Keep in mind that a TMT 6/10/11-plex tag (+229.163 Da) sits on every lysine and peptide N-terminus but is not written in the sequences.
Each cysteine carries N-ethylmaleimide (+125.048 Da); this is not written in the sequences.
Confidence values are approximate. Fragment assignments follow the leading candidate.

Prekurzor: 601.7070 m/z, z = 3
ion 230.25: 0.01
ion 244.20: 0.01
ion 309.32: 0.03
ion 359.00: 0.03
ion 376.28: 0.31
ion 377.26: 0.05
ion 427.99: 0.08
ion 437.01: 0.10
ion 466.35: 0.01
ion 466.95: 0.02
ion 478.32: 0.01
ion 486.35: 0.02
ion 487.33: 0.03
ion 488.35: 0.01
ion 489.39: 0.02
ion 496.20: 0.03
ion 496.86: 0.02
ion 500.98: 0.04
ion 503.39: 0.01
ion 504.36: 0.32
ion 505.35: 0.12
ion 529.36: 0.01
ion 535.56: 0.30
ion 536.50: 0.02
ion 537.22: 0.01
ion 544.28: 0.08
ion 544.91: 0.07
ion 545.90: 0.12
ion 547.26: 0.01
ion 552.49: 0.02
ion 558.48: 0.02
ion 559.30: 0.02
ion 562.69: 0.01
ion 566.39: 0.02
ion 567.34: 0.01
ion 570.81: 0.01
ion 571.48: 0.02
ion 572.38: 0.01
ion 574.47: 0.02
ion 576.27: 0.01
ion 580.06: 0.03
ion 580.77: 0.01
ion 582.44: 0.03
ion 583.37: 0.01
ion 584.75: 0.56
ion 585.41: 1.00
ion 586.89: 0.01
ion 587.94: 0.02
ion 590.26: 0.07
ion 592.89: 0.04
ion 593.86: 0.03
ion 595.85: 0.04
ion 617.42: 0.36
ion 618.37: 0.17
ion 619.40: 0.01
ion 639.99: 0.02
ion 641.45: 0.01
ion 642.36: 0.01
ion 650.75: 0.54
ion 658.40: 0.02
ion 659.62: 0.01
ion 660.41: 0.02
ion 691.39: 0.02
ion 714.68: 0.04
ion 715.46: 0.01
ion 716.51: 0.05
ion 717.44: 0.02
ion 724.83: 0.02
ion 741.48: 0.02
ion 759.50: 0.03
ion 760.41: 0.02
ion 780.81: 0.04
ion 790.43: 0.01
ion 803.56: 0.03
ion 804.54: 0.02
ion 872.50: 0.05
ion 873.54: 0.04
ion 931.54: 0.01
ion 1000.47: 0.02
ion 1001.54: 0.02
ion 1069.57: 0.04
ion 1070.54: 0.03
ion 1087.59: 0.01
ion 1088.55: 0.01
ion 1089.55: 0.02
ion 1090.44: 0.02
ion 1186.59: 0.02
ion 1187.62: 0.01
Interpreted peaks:
- y1 +K, 376.28
- y2 +Q, 504.36
- y3 +L, 617.42
- y3^2, 309.32
- y4 +V, 716.51
- y5 +S, 803.56
- b4, 658.40
- b5 +T, 759.50
- b6 +I, 872.50
- b6^2, 437.01
- b7 +Q, 1000.47
- b7^2, 500.98
- b8^2 +S, 544.28
- b10^2 +VL, 650.75
- y2-NH3, 487.33
- b8-H2O, 1069.57
- b8-H2O^2, 535.56
- b9-H2O^2, 584.75
- y1 13C, 377.26
- y2-NH3 13C, 488.35
- y2 13C, 505.35
- y3 13C, 618.37
- y4 13C, 717.44
Match: SVLETIQSVLQK (confidence 99%)
Intensity explained: 57%; Organism: Mus musculus; Observed mass: 1802.099 Da; Order taken from the database: S1-E4

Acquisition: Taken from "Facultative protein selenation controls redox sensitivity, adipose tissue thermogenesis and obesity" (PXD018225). The biological material was derived from Mus musculus. Tissue homogenized with TCEP and iodoacetamide or NEM alkylation, LysC/trypsin digestion, C18 SPE; nanoLC C18 180 min gradient, data-dependent MS/MS on Orbitrap (Fusion/Velos), some experiments with TMT SPS-MS3 quantitation. Proteins were proteolysed with trypsin. Precursors were fragmented using CID; instrument: LTQ Orbitrap Velos. Fragment tolerance: 0.5 m/z.